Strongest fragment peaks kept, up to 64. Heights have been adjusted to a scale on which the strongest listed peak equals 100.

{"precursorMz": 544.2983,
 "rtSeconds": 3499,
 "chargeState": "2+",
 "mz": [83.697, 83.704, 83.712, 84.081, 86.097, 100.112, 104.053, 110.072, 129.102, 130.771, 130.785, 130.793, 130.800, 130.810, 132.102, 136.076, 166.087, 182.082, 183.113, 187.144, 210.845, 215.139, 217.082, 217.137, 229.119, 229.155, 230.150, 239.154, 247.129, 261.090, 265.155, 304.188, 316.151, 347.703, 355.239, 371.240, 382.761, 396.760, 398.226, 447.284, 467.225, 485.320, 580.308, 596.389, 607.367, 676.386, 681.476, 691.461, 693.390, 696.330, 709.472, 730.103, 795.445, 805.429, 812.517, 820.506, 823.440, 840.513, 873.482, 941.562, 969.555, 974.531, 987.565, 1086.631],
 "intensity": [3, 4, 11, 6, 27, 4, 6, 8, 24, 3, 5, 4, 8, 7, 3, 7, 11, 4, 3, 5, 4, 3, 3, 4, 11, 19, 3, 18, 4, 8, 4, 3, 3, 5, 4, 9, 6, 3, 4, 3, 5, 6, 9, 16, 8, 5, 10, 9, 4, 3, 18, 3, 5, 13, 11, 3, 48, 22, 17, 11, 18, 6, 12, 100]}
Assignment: RTHLVSEVF
Confidence: almost certain, 99%
Mods: none
Formula: C49H78N14O14
Monoisotopic mass: 1086.5822 Da
Error: -0.1 ppm
Matched intensity: 24%
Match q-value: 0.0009
Protein match: Polyunsaturated fatty acid 5-lipoxygenase (ALOX5, P09917)
Location: 371-379
Organism: Homo sapiens
Explained peaks: 166.087 [y1], 265.155 [y2], 580.308 [y5], 693.390 [y6], 607.367 [b5], 304.188 [b5^2+], 347.703 [b6^2+], 823.440 [b7], 676.386 [b6-18], 805.429 [b7-18], 795.445 [a7], 316.151 [int(VSE)], 86.097 [L/I immonium], 110.072 [H immonium]

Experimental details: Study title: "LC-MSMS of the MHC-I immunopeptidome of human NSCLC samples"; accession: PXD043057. Sample origin: Homo sapiens. The sample: material: lung tumor tissue; clinical group: non-small cell lung carcinoma; extract: MHC class I immunoprecipitation (W6/32), eluted peptides. Data were acquired on peptides that had not been treated with a protease. The mass spectrometer used for acquisition was orbitrap.